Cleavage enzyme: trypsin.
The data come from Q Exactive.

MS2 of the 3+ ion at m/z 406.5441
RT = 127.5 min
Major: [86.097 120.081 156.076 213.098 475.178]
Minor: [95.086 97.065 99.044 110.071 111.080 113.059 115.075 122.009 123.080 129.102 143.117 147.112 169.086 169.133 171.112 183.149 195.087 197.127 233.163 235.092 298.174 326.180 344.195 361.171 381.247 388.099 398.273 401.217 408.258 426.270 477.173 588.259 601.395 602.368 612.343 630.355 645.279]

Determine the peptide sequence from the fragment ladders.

The uncharged mass of the precursor at m/z 406.5441 (3+) is 1216.610 Da.

y ions: C-terminus first, starting mass water plus a proton (19.018):
y1 156.076: +137.058 = H
y2 213.098: +57.022 = G
y3 326.180: +113.082 = L/I
y4 475.178: +148.998 = C(+45.99)
y5 588.259: +113.081 = L/I
y6 645.279: +57.020 = G
Final y -> MH+: 572.34 = a stretch of undetermined residues

b ladder (N-terminus first), start = proton (1.007):
b 426.270: +425.263 = a stretch of undetermined residues
b 630.355: +204.085 = a gap that may be F + G (this step gives no order)

From b 426.270, y 645.279 and the neutral mass: 147.08 = F

Partial sequence: (425.263 Da)FGLC(mmts)LGH. Read L as L or I.

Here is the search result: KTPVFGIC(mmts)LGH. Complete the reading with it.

Gap 425.263 -> KTPV (425.264)
Peptide mass: 1216.610 Da (calculated).

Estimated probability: 99%
Fragment assignments: 86.097 -> imm L/I; 110.071 -> imm H; 120.081 -> imm F; 143.117 -> int GI-CO; 156.076 -> y1; 169.133 -> int PV-CO; 171.112 -> int GI; 195.087 -> y2-H2O; 197.127 -> int PV; 213.098 -> y2; 298.174 -> int TPV; 326.180 -> y3; 344.195 -> int PVF; 398.273 -> a4; 401.217 -> int PVFG; 408.258 -> b4-H2O; 426.270 -> b4; 475.178 -> y4; 588.259 -> y5; 612.343 -> b6-H2O; 630.355 -> b6; 645.279 -> y6